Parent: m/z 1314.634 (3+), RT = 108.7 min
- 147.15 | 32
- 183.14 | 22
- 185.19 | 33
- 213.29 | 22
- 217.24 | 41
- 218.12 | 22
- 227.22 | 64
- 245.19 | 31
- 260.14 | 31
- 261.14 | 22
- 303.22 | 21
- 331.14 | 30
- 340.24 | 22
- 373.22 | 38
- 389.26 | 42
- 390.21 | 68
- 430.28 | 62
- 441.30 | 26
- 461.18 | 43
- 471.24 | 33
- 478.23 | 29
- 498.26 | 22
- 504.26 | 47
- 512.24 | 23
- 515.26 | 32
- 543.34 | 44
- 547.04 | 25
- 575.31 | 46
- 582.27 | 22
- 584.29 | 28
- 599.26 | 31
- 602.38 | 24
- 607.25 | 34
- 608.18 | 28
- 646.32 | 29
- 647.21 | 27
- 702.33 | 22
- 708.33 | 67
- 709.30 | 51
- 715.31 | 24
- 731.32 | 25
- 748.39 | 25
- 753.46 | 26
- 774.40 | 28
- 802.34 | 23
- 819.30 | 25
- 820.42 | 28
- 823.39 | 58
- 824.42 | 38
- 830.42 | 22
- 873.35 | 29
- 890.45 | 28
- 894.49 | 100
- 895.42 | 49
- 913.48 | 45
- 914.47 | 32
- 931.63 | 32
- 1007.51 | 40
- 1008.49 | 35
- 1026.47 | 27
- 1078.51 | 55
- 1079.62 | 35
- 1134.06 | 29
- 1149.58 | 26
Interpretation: VIC[Carbamidomethyl]GITADTIM[Oxidation]LQPFPEYNAAQVDEAALADTEW[Dioxidation]LK (highly likely)
Mods: carbamidomethylation on C3, oxidation on M11 and dioxidation on W33
Elemental formula: C174H269N41O59S2
Calculated mass: 3940.8751 Da
Intensity explained: 47%
Bonds covered: 16 of 34
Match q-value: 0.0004
Observed mass: 3940.880 Da
Order taken from the database: V1-I2, T6-A7, T9-E25
Matched peaks:
- 147.15 | 32 = y1
- 183.14 | 22 = ?
- 185.19 | 33 = a2
- 213.29 | 22 = b2
- 217.24 | 41 = ?
- 218.12 | 22 = ?
- 227.22 | 64 = ?
- 245.19 | 31 = ?
- 260.14 | 31 = y2
- 261.14 | 22 = ?
- 303.22 | 21 = ?
- 331.14 | 30 = ?
- 340.24 | 22 = ?
- 373.22 | 38 = b3
- 389.26 | 42 = ?
- 390.21 | 68 = ?
- 430.28 | 62 = b4
- 441.30 | 26 = ?
- 461.18 | 43 = ?
- 471.24 | 33 = ?
- 478.23 | 29 = y3
- 498.26 | 22 = ?
- 504.26 | 47 = y8^2
- 512.24 | 23 = ?
- 515.26 | 32 = ?
- 543.34 | 44 = b5
- 547.04 | 25 = ?
- 575.31 | 46 = y10^2
- 582.27 | 22 = ?
- 584.29 | 28 = ?
- 599.26 | 31 = ?
- 602.38 | 24 = ?
- 607.25 | 34 = y4
- 608.18 | 28 = ?
- 646.32 | 29 = ?
- 647.21 | 27 = ?
- 702.33 | 22 = ?
- 708.33 | 67 = y5
- 709.30 | 51 = ?
- 715.31 | 24 = b7
- 731.32 | 25 = ?
- 748.39 | 25 = ?
- 753.46 | 26 = ?
- 774.40 | 28 = ?
- 802.34 | 23 = ?
- 819.30 | 25 = ?
- 820.42 | 28 = ?
- 823.39 | 58 = y6
- 824.42 | 38 = y6+i
- 830.42 | 22 = b8
- 873.35 | 29 = ?
- 890.45 | 28 = ?
- 894.49 | 100 = y7
- 895.42 | 49 = y7+i
- 913.48 | 45 = b9-H2O
- 914.47 | 32 = b9-H2O+i
- 931.63 | 32 = ?
- 1007.51 | 40 = y8
- 1008.49 | 35 = ?
- 1026.47 | 27 = b10-H2O
- 1078.51 | 55 = y9
- 1079.62 | 35 = y9+i
- 1134.06 | 29 = ?
- 1149.58 | 26 = y10

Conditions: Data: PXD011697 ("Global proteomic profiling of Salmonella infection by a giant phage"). Species sampled: Salmonella phage SPN3US. Experimental condition: material: cells; medium: M9CA medium with glucose. Proteolysis: trypsin. Tandem mass spectra were obtained on Orbitrap Fusion Lumos. Fragment m/z values are accurate only to about 0.5.